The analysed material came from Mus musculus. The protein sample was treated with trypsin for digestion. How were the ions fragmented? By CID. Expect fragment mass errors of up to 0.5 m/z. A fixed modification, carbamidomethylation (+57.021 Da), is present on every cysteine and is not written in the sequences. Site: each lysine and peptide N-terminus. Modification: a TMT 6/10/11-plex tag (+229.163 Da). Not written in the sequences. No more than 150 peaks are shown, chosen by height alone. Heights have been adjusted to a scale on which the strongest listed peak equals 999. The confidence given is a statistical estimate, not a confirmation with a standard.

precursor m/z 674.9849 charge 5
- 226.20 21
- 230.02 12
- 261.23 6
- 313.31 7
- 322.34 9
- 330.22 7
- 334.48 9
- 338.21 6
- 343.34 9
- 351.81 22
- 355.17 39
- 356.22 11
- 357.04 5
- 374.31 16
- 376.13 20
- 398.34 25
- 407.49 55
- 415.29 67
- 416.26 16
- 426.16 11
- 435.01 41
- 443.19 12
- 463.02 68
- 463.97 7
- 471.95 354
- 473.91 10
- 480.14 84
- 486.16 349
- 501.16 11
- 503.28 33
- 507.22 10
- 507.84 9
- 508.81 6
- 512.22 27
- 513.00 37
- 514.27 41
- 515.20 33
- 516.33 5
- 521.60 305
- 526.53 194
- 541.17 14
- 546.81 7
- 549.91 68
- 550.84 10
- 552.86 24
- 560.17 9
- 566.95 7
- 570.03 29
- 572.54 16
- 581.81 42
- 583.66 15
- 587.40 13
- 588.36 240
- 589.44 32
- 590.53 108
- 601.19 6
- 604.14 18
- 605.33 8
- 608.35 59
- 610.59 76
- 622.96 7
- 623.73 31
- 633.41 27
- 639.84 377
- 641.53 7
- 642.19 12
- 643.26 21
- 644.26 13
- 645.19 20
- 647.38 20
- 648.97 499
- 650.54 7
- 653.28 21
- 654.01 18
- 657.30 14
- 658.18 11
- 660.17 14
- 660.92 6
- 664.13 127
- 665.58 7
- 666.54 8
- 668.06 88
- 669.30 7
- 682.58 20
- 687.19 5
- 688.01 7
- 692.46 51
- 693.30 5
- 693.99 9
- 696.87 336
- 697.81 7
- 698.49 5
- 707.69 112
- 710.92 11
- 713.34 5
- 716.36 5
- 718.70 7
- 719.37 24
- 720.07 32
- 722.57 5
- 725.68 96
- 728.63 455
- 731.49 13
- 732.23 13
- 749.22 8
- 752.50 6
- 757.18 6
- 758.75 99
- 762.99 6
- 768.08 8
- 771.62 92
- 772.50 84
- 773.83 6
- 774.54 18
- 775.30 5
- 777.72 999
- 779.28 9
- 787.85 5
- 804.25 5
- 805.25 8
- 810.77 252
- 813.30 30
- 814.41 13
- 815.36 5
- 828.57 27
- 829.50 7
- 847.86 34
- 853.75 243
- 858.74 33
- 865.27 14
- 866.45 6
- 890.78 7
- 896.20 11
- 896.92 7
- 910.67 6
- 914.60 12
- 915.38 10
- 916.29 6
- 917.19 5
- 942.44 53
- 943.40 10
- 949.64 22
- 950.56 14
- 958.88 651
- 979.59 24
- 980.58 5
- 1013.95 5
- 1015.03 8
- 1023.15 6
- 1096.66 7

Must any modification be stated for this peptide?
No, there is none to report.

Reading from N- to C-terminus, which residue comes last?
K, that is, lysine.

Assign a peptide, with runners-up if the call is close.
1. LSASPQEVGKPYLESFQPNLHITK, confident, 99%

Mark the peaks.
376.13  y1
526.53  y7(2+)
664.13  y9(2+)
707.69  y10(2+)
828.57  y12(2+)
958.88  y14(2+)
639.84  y14(3+)
758.75  y15(3+)
777.72  y16(3+)
810.77  y17(3+)
853.75  y18(3+)
588.36  b4
942.44  b7
471.95  b7(2+)
728.63  b10(2+)
858.74  b12(2+)
979.59  b14(2+)
590.53  y3 or y8(2+)
589.44  b4 13C
943.40  b7 13C

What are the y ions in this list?
y1, y7, y9, y10, y12, y14, y15, y16, y17 and y18.